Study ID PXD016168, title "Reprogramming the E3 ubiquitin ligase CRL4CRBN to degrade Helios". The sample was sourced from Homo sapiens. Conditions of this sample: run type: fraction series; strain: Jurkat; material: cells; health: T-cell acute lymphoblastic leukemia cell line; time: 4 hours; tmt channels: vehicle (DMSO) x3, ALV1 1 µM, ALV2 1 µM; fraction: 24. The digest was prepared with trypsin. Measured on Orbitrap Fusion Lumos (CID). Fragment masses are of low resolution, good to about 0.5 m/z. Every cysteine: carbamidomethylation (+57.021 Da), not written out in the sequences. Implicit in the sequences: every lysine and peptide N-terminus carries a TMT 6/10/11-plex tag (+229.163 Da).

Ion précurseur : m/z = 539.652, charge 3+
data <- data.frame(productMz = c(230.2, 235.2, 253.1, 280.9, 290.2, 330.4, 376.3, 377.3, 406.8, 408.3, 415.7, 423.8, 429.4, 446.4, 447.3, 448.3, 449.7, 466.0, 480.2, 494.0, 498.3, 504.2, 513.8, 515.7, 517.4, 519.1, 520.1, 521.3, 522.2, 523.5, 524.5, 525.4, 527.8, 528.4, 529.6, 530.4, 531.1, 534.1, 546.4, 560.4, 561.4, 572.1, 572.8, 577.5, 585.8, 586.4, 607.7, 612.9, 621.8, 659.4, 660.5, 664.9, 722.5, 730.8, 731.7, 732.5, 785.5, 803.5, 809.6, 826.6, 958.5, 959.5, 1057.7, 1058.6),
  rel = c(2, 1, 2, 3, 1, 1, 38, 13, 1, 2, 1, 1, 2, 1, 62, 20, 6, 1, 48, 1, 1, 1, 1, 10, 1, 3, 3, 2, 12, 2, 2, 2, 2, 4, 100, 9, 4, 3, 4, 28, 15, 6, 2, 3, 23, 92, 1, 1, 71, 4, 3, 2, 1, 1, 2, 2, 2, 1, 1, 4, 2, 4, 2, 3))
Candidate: HVFSEEVLAK
Confidence: 99%
Formula: C69[13C]8H123N15[15N]2O20
Explained intensity: 60%
From protein: Pentatricopeptide repeat-containing protein 2, mitochondrial (PTCD2, Q8WV60)
Position in protein: 308-317
Species: Homo sapiens
Neutral mass: 1615.934 Da
Peaks accounted for: 280.9 (y3 2+) | 376.3 (y1) | 377.3 (y1 13C) | 447.3 (y2) | 480.2 (b6 2+) | 529.6 (b7 2+) | 560.4 (y3) | 585.8 (b8 2+) | 621.8 (b9 2+) | 659.4 (y4) | 958.5 (b6)